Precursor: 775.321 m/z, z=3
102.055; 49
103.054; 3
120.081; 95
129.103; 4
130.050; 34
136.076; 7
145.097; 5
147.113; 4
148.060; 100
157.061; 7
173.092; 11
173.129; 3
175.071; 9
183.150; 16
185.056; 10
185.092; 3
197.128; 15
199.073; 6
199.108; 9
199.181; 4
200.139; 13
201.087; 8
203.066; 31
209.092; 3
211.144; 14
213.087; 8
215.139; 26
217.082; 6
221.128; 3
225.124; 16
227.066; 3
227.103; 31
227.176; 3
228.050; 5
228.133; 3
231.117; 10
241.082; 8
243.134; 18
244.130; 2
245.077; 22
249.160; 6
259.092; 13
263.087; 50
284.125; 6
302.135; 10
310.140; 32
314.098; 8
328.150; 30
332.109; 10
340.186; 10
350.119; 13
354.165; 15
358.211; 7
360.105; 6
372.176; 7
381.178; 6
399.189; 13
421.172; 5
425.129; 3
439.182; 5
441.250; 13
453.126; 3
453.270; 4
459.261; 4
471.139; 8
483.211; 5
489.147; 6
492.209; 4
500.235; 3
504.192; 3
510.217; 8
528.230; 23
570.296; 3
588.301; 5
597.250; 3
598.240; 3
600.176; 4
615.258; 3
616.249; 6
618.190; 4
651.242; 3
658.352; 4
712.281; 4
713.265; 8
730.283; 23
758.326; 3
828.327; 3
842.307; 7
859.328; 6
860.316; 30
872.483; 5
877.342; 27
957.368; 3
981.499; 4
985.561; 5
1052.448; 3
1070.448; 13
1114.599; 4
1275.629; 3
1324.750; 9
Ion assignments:
mz,ion
102.055,a1
120.081,immonium F
130.050,y1-H2O
145.097,int. TA-CO
148.060,y1
173.092,int. TA
175.071,int. SD-CO
183.150,int. PL-CO
185.056,int. SD-H2O
199.073,int. ES-H2O
199.108,int. EP-CO
201.087,int. AE
203.066,int. SD
209.092,int. EP-H2O
211.144,int. PL
215.139,a2
217.082,int. ES
225.124,b2-H2O
227.103,int. EP
241.082,int. EE-H2O
243.134,b2
245.077,y2-H2O
259.092,int. EE
263.087,y2
284.125,int. ETA-H2O
302.135,int. ETA
310.140,int. TEP-H2O
328.150,int. TEP
332.109,y3-H2O
340.186,int. EPL
350.119,y3
354.165,b3-H2O
358.211,int. PLF
360.105,int. EDD
372.176,b3
399.189,int. PETA
459.261,int. PLFT
483.211,b4-H2O
489.147,int. EEDD
528.230,int. PETAE
588.301,int. PLFTE
598.240,b5-H2O
615.258,int. PETAES
616.249,b5
651.242,y6
713.265,b6-H2O
842.307,b7-H2O
859.328,y8-H2O
860.316,b7
877.342,y8
957.368,b8
1052.448,b9-H2O
1070.448,b9
Peptide call: ELEEDDEPLFTEPETAESDE - high, 99%
Chemical formula: C97H142N20O46 | Calculated mass: 2322.9387 Da | Cleavages seen: 11 of 19 | Source protein: Transcription termination/antitermination protein NusA (nusA, P32727) | Order taken from the database: E1-L2, E4-D5, D6-E7, F10-E12, P13-E14, T15-E17

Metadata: Species of origin: Bacillus subtilis subsp. subtilis str. 168. Recorded for this sample: strain: 168. Enzyme used for proteolysis: trypsin. Tandem mass spectra were obtained on Q Exactive.